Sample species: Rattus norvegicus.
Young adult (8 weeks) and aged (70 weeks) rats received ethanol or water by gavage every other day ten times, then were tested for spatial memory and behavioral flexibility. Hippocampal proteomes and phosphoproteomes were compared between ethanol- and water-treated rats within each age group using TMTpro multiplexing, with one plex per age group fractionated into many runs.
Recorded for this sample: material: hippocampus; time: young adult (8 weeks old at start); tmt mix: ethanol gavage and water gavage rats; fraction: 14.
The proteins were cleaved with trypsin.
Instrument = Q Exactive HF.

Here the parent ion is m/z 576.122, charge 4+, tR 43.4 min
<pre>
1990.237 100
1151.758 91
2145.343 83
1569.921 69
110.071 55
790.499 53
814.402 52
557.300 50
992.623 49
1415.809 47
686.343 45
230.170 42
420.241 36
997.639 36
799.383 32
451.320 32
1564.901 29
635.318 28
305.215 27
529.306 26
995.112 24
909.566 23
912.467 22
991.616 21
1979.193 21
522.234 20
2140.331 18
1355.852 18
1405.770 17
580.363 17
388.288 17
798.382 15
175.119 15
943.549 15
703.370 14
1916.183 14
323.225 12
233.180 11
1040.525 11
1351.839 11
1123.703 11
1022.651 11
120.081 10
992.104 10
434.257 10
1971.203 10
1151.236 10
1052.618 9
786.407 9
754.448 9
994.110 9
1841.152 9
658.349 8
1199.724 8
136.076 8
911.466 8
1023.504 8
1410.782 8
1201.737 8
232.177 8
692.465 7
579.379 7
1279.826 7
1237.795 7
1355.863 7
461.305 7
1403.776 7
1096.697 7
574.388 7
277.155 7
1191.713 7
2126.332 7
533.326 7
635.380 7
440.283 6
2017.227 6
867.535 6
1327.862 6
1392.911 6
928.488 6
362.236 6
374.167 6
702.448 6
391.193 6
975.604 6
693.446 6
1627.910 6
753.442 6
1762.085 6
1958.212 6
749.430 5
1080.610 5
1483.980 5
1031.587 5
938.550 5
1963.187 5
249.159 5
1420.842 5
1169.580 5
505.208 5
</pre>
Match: (tmtpro)-GK(tmtpro)DIGK(tmtpro)PIEK(tmtpro)
Confidence: high
Molecular formula: C80[13C]28H185N17[15N]8O27 | Theoretical neutral mass: 2300.4574 Da | Intensity explained: 11% | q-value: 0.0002 | Protein: Endothelial differentiation-related factor 1 (Edf1, P69736) | Location: 134-143 | Neutral mass: 2300.459 Da | Residues whose order the peaks leave open: K2-D3, G5-K6
Fragment assignments: 451.32 is y1+, 580.36 is y2+, 693.45 is y3+, 790.50 is y4+, 1279.83 is y6+, 1392.91 is y7+, 362.24 is b1+, 909.57 is b3+, 1022.65 is b4+, 1151.24 is precursor++, 305.22 is intact tag
Another precursor seems to contribute: (tmtpro)-DHEQLYIMSER (3+, m/z 575.62): 175.12 is y1+, 391.19 is y3+, 522.23 is y4+, 557.30 is b2+, 635.32 is y5+, 686.34 is b3+, 798.38 is y6+, 814.40 is b4+, 911.47 is y7+